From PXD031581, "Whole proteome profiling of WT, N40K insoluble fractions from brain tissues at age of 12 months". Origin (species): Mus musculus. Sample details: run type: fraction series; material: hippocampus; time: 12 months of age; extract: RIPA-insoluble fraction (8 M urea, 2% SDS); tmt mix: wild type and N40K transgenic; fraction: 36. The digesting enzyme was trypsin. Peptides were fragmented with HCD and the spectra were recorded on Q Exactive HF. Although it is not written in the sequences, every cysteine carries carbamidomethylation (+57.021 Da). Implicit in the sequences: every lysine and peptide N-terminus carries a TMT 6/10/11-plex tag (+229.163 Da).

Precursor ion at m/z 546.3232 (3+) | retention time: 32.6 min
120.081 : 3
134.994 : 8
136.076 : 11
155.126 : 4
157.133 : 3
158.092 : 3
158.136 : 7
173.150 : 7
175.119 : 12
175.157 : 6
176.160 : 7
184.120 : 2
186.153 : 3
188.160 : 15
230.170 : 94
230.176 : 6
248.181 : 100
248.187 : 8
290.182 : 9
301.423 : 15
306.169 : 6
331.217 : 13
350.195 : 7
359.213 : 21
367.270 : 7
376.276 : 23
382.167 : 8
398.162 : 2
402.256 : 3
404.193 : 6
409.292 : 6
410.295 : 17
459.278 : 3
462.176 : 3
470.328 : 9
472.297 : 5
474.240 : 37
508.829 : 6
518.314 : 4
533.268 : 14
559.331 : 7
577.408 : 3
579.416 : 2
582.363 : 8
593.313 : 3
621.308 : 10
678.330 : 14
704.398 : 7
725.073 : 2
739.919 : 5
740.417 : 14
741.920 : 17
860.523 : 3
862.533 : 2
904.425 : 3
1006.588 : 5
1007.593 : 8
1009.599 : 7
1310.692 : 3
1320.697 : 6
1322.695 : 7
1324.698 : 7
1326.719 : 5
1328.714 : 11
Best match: EDFGPEKK (near certain, 99%)
Modifications: only the fixed ones | Molecular formula: C66[13C]12H124N13[15N]3O21 | Share of listed intensity explained: 35% | Neutral mass: 1635.948 Da | Stretches of unproven order: P5-E6
Ions assigned: 120.081 imm. F; 230.170 intact tag; 331.217 a1; 359.213 b1; 367.270 y2(2+); 376.276 y1; 474.240 b2; 508.829 y5(2+); 582.363 y6(2+); 593.313 a3; 621.308 b3; 678.330 b4; 904.425 b6